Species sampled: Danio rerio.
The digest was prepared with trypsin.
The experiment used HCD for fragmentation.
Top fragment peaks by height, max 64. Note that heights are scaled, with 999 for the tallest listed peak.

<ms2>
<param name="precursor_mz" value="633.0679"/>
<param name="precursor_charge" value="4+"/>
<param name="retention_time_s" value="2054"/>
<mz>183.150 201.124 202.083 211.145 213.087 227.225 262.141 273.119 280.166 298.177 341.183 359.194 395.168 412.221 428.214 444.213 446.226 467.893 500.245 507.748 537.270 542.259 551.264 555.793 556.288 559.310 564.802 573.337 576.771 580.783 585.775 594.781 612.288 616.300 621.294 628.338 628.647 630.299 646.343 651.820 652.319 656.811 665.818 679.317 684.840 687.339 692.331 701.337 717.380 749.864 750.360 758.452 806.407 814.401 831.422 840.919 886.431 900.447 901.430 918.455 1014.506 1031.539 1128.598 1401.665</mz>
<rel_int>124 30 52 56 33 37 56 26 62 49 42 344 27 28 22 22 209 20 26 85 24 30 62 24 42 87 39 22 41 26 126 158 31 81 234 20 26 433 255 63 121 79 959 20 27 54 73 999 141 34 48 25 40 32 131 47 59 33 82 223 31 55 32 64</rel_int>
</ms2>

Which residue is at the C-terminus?
K = lysine.

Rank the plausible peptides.
- [Acetyl]-SQHTRPHQSSAAAPLSNASLSPDK (confidence 99%)

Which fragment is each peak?
int PL-28 (183.150), int LS (201.124), int SN (202.083), int PL (211.145), int PD (213.087), y2 (262.141), int SNA (273.119), int PLS-18 (280.166), int PLS (298.177), y3-18 (341.183), y3 (359.194), b3 (395.168), int PLSN (412.221), y4-18 (428.214), b12^3+ (444.213), y4 (446.226), b13^3+ (467.893), b14^3+ (500.245), b8^2+ (507.748), b9-18^2+ (542.259), b9^2+ (551.264), y11-18^2+ (555.793), y11-17^2+ (556.288), y5 (559.310), y11^2+ (564.802), b10-18^2+ (585.775), b10^2+ (594.781), b11-18^2+ (621.294), y6-18 (628.338), b18^3+ (628.647), b11^2+ (630.299), y6 (646.343), b5 (652.319), b12-18^2+ (656.811), b12^2+ (665.818), b13-18^2+ (692.331), b13^2+ (701.337), y7 (717.380), b14^2+ (749.864), b14^2+ iso1 (750.360), b15^2+ (806.407), y8-17 (814.401), y8 (831.422), b16-18^2+ (840.919), b7 (886.431), y9-18 (900.447), y9-17 (901.430), y9 (918.455), y10 (1031.539), y11 (1128.598), b13 (1401.665)

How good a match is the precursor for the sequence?
We calculate m/z 633.0665, so the error is +2.3 ppm.

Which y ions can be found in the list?
y2, y3, y4, y5, y6, y7, y8, y9, y10 and y11.

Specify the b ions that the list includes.
b3, b5, b7, b8, b9, b10, b11, b12, b13, b14, b15 and b18.